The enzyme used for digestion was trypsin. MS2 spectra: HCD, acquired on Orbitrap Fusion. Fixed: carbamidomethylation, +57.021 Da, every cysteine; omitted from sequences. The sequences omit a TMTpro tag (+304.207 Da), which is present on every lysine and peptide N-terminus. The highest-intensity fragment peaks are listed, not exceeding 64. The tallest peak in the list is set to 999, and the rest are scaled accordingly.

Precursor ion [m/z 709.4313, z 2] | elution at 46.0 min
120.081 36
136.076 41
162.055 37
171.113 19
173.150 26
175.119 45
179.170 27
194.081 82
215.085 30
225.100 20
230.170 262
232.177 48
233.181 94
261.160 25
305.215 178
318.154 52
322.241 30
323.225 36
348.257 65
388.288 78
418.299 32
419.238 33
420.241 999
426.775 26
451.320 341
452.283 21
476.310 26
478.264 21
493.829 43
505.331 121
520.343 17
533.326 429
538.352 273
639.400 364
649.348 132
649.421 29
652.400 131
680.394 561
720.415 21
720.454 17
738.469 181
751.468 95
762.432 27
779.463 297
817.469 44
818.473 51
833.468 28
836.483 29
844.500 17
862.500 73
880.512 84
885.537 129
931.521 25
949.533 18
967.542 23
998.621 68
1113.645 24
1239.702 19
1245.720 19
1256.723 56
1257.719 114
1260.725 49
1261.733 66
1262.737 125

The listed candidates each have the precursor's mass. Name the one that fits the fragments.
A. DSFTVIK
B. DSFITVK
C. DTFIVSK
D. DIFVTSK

DIFVTSK, listed as D.

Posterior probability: 99%
Matched peaks:
120.081  imm. F
261.160  internal-IF
305.215  tag ion
420.241  b1
451.320  y1
505.331  a2
520.343  y2-H2O
533.326  b2
538.352  y2
639.400  y3
652.400  a3
680.394  b3
720.454  y4-H2O
738.469  y4
751.468  a4
779.463  b4
862.500  b5-H2O
880.512  b5
885.537  y5
949.533  b6-H2O
967.542  b6
998.621  y6
Likely interfering peptide: AASDIAMTELPPTHPIR (3+), giving y1 175.119, b4 649.348, y6 720.415, b5 762.432, y7 817.469, b6 833.468